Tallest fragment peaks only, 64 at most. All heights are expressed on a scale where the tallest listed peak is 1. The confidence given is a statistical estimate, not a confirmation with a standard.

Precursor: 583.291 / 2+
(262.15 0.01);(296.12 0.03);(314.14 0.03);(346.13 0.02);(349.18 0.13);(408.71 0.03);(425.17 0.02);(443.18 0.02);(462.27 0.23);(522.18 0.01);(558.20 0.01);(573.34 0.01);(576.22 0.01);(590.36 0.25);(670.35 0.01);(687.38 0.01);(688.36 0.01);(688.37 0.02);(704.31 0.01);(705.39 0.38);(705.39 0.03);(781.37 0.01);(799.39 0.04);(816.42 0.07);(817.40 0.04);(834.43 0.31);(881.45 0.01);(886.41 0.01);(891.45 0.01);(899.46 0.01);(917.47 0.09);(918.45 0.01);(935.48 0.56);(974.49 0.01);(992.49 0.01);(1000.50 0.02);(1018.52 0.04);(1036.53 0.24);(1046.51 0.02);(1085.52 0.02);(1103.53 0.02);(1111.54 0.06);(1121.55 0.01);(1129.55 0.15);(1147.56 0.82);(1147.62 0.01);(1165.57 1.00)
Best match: ETTEDKLSSR
Probability: 0.99
PTMs: none
Chemical formula: C46H80N14O21
Explained intensity: 73%
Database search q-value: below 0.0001
Order not fixed by the main ion series: S9-R10
Peak annotations:
- 262.15: y2+
- 349.18: y3+
- 462.27: y4+
- 590.36: y5+
- 705.39: y6+
- 834.43: y7+
- 935.48: y8+
- 1036.53: y9+
- 576.22: b5+
- 704.31: b6+
- 817.40: b7+
- 573.34: y5-NH3+
- 687.38: y6-H2O+
- 688.37: y6-NH3+
- 816.42: y7-H2O+
- 408.71: y7-H2O++
- 917.47: y8-H2O+
- 918.45: y8-NH3+
- 1018.52: y9-H2O+
- 314.14: b3-H2O+
- 443.18: b4-H2O+
- 558.20: b5-H2O+
- 799.39: b7-H2O+
- 886.41: b8-H2O+
- 1165.57: precursor+
- 346.13: int(TED)

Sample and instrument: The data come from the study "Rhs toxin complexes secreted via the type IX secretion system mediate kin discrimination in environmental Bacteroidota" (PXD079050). organism=Chryseobacterium nematophagum. Digestion: trypsin. Run on timsTOF HT.